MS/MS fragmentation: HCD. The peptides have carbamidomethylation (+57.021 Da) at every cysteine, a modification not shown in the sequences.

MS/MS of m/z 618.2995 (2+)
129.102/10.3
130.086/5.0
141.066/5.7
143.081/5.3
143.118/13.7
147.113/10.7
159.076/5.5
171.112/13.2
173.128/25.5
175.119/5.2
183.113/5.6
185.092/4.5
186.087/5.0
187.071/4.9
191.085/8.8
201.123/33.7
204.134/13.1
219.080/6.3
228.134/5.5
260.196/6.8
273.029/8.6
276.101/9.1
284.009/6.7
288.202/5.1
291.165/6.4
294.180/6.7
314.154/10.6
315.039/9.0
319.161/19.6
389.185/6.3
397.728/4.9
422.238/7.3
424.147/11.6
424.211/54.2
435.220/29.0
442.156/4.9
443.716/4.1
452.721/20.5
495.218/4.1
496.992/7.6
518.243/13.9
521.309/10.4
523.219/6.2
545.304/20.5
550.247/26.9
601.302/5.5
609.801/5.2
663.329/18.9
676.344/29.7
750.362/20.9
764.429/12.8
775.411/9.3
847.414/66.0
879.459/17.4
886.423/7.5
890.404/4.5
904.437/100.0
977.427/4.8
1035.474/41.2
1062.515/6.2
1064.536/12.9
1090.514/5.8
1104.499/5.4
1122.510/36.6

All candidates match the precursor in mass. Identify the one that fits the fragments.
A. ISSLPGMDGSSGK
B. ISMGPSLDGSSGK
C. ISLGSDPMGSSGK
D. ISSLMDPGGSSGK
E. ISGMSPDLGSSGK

Option B. b and y ions that find a matching peak: 9 for A, 16 for B, 8 for C, 8 for D and 12 for E.

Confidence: confident, 99%
Assigned peaks:
129.102  y1-H2O
130.086  y1-NH3
147.113  y1
173.128  a2
183.113  b2-H2O
185.092  int PS
191.085  int SM-CO
201.123  b2
204.134  y2
219.080  int SM
276.101  int SMG
291.165  y3
314.154  b3-H2O
389.185  b4
424.211  y9++
435.220  y5
443.716  y10-H2O++
452.721  y10++
518.243  y11++
550.247  y6
663.329  y7
750.362  y8
847.414  y9
886.423  y10-H2O
904.437  y10
1035.474  y11
1104.499  y12-H2O
1122.510  y12